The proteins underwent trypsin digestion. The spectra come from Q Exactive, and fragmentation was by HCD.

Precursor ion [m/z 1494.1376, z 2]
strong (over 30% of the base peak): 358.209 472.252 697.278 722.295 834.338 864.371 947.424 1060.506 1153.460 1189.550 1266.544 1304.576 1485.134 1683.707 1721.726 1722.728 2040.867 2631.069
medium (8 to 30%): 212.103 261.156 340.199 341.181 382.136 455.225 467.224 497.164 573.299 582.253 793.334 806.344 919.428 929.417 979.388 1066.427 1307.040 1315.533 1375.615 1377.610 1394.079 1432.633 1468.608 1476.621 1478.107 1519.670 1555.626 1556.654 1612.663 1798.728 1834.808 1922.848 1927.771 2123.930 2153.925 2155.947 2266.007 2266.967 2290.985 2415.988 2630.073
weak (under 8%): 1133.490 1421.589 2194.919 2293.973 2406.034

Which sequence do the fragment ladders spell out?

Precursor m/z 1494.1376 at 2+ works out to 2986.261 Da neutral mass.

y series from the C-terminal end, starting value H2O + H+ (19.018):
y2 261.156: +242.138 = a mass that would fit E + L/I, or K + N
y3 358.209: +97.053 = P
y4 472.252: +114.043 = N
y5 573.299: +101.047 = T
y6 722.295: +148.996 = C(+45.99)
y7 793.334: +71.039 = A
y8 864.371: +71.037 = A
y9 979.388: +115.017 = D
y10 1066.427: +87.039 = S
y11 1153.460: +87.033 = S
y12 1266.544: +113.084 = L/I
y14 1468.608: +202.064 = a mass that would fit A + M, or D + S
y15 1555.626: +87.018 = S
y16 1612.663: +57.037 = G
y17 1683.707: +71.044 = A
y18 1798.728: +115.021 = D
y19 1927.771: +129.043 = E
y20 2040.867: +113.096 = L/I
y 2406.034: +365.167 = a stretch that the mass alone does not identify
Gap between the last y ion and the whole peptide (MH+): 581.23 = a stretch that the mass alone does not identify

Reading from the N-terminal end, the b series starts at a proton (1.007):
b 467.224: +466.217 = a stretch that the mass alone does not identify
b 582.253: +115.029 = D
b 697.278: +115.025 = D
b 834.338: +137.060 = H
b 947.424: +113.086 = L/I
b 1060.506: +113.082 = L/I
b 1189.550: +129.044 = E
b 1304.576: +115.026 = D
b 1375.615: +71.039 = A
b 1432.633: +57.018 = G
b 1519.670: +87.037 = S
b 1721.726: +202.056 = a mass that would fit D + S
b 1834.808: +113.082 = L/I
b 2194.919: +360.111 = a stretch that the mass alone does not identify

So far the sequence reads [gap 466.217]DDHLLEDAGS[gap 202.056]LSSDAAC(+45.99)TNP[gap 242.138], with masses in place of the unread parts. L = Leu or Ile.

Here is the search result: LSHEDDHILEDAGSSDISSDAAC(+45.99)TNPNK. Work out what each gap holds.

Gap 466.217 -> LSHE (466.218)
Gap 202.056 -> SD (202.059)
Gap 242.138 -> NK (242.138)
Peptide mass: 2986.256 Da (calculated).

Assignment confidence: 0.99
Interpreted peaks: 212.10 = internal NP; 261.16 = y2; 340.20 = y3-H2O; 341.18 = y3-NH3; 358.21 = y3; 382.14 = internal HED; 455.23 = y4-NH3; 467.22 = b4; 472.25 = y4; 497.16 = internal HEDD; 573.30 = y5; 582.25 = b5; 697.28 = b6; 722.30 = y6; 793.33 = y7; 806.34 = a7; 834.34 = b7; 864.37 = y8; 919.43 = a8; 929.42 = b8-H2O; 947.42 = b8; 979.39 = y9; 1060.51 = b9; 1066.43 = y10; 1133.49 = b22++; 1153.46 = y11; 1189.55 = b10; 1266.54 = y12; 1304.58 = b11; 1315.53 = b25++; 1375.62 = b12; 1394.08 = y26++; 1432.63 = b13; 1468.61 = y14; 1485.13 = precursor-H2O++; 1519.67 = b14; 1555.63 = y15; 1612.66 = y16; 1683.71 = y17; 1721.73 = b16; 1722.73 = b16 M+1; 1798.73 = y18; 1834.81 = b17; 1927.77 = y19; 2040.87 = y20; 2153.93 = y21; 2194.92 = b21; 2290.99 = y22; 2406.03 = y23; 2630.07 = b25; 2631.07 = b25 M+1